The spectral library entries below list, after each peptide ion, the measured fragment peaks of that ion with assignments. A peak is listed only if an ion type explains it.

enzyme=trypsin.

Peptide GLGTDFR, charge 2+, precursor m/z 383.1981
120.081	14	Imm-F
131.082	2	int(GT-CO)
141.066	2	int(GT-H2O)
143.118	100	a2
158.092	6	y1-NH3
159.077	1	int(GT)
171.113	14	b2
175.119	17	y1
228.134	2	b3
235.109	3	int(DF-CO)
256.093	4	int(GTD-H2O)
263.103	1	int(DF)
274.103	3	int(GTD)
289.141	5	y5-H2O 2+
305.161	7	y2-NH3
322.187	89	y2
374.193	1	prec-H2O 2+
420.188	2	y3-NH3
426.199	2	b5-H2O
437.215	6	y3
538.258	3	y4
577.271	8	y5-H2O
595.283	48	y5
Confidence: 0.90

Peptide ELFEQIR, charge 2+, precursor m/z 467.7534
120.081	100	Imm-F
157.108	1	y1-H2O
158.092	9	y1-NH3
175.119	25	y1
215.139	45	a2
225.123	6	b2-H2O
233.163	4	int(LF-CO)
240.099	2	int(EQ-H2O)
243.133	6	b2
249.123	9	int(FE-CO)
258.110	3	int(EQ)
261.162	1	int(LF)
271.176	6	y2-NH3
277.118	10	int(FE)
288.203	11	y2
372.193	2	b3-H2O
398.253	3	y3-H2O
399.234	6	y3-NH3
405.176	6	int(FEQ)
416.261	31	y3
527.293	12	y4-H2O
545.304	45	y4
692.372	53	y5
805.462	2	y6
Confidence: 0.99

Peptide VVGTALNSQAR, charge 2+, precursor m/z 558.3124
145.097	5	int(TA-CO)
155.082	5	int(TA-H2O)
157.133	7	int(AL-CO)
158.093	7	y1-NH3
159.076	4	int(GT)
171.149	97	a2
173.092	11	int(TA)
175.119	36	y1
185.128	4	int(AL)
199.144	29	b2
229.129	4	y2-NH3
246.156	12	y2
256.166	6	b3
315.167	5	int(LNS)
343.197	13	int(GTAL)
450.240	5	y9-H2O 2+
461.249	10	y4
575.289	26	y5
688.375	27	y6
759.411	26	y7
860.463	10	y8
917.479	100	y9
Confidence: 0.99